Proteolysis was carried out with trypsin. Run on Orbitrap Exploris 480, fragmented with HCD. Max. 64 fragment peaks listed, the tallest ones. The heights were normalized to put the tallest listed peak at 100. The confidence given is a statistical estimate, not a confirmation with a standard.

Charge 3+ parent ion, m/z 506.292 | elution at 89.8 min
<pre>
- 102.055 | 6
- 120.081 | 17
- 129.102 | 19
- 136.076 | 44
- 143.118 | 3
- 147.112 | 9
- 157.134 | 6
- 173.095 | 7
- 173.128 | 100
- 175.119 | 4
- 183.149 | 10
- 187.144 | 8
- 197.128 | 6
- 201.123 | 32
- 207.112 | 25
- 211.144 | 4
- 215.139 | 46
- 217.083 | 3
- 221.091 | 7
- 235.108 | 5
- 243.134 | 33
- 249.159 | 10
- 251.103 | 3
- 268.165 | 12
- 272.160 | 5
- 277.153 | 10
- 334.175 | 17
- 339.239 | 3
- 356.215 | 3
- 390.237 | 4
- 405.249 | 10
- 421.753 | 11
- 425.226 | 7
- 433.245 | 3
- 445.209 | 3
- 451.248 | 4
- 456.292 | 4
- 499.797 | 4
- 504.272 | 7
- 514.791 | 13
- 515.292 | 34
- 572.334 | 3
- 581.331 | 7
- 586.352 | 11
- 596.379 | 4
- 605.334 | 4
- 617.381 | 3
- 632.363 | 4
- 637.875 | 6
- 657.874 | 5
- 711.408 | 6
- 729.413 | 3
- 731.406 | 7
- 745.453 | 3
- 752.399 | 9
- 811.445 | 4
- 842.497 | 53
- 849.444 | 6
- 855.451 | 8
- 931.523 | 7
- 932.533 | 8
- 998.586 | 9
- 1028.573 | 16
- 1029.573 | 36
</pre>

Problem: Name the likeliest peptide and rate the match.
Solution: LELYGVPLKKEDL - secure

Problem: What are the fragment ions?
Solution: immonium E = 102.055, immonium Y = 136.076, a2 = 215.139, b2 = 243.134, LYG internal = 334.175, PLK internal = 339.239, b3 = 356.215, y7^2 = 421.753, LYGV internal = 433.245, y9^2 = 499.797, y4 = 504.272, y10-H2O^2 = 572.334, y10^2 = 581.331, PLKKE internal = 596.379, y5 = 632.363, y11^2 = 637.875, PLKKED internal = 711.408, y6 = 745.453, y7 = 842.497, y9 = 998.586
Probably mixed in: SLATLPSLDELRAK [z=3] - y1 = 147.112, b2 = 201.123, b3 = 272.160, y6 = 731.406, y8 = 931.523, y9 = 1028.573